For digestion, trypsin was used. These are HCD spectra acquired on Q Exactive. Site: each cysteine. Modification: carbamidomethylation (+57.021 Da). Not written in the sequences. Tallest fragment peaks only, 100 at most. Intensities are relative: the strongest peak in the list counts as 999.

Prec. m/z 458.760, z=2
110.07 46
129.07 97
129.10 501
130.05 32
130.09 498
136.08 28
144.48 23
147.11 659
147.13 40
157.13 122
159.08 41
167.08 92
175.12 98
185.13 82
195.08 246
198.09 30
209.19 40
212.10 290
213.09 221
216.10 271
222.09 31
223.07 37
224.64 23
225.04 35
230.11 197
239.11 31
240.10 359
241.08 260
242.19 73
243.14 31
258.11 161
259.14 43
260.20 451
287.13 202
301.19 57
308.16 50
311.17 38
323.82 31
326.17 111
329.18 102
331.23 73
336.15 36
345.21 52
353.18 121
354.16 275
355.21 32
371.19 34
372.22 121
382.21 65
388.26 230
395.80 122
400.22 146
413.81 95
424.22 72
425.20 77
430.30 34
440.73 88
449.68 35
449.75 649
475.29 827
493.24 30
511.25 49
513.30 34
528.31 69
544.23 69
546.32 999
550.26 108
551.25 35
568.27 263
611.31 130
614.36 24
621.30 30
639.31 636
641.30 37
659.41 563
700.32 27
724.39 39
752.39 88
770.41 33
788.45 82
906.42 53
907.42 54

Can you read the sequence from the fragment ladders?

Since the precursor at m/z 458.760 has charge 2+, its neutral mass is 915.505 Da.

Beginning at water plus a proton (19.018), read the y ions from the C-terminus:
y1 147.11: +128.09 = K
y2 260.20: +113.09 = L/I
y3 331.23: +71.03 = A
y4 388.26: +57.03 = G
y5 475.29: +87.03 = S
y6 546.32: +71.03 = A
y7 659.41: +113.09 = L/I
y8 788.45: +129.04 = E
Intact peptide (MH+) less the final y ion: 128.06 = Q

Beginning at a proton (1.007), read the b ions from the N-terminus:
b2 258.11: +257.10 = maybe A + W, or C(+57.02) + P, or E + Q; order not shown
b3 371.19: +113.08 = L/I

The match is the peptide QELASGALK. Its calculated mass is 915.503 Da. The steps do not tell L from I, so the letters chosen there are not shown by the ladders.

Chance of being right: 99%
Fragment assignments:
129.07 internal GA
129.10 y1-H2O
130.09 y1-NH3
147.11 y1
157.13 internal LA-CO
159.08 internal AS
185.13 internal LA
198.09 internal ASG-H2O
216.10 internal ASG
230.11 a2
240.10 b2-H2O
241.08 b2-NH3
242.19 y2-H2O
243.14 internal EL
258.11 b2
260.20 y2
287.13 internal ASGA
329.18 internal LASG
331.23 y3
353.18 b3-H2O
354.16 b3-NH3
371.19 b3
388.26 y4
424.22 b4-H2O
425.20 b4-NH3
449.75 p-H2O 2+
475.29 y5
511.25 b5-H2O
528.31 y6-H2O
546.32 y6
568.27 b6-H2O
639.31 b7-H2O
659.41 y7
752.39 b8-H2O
788.45 y8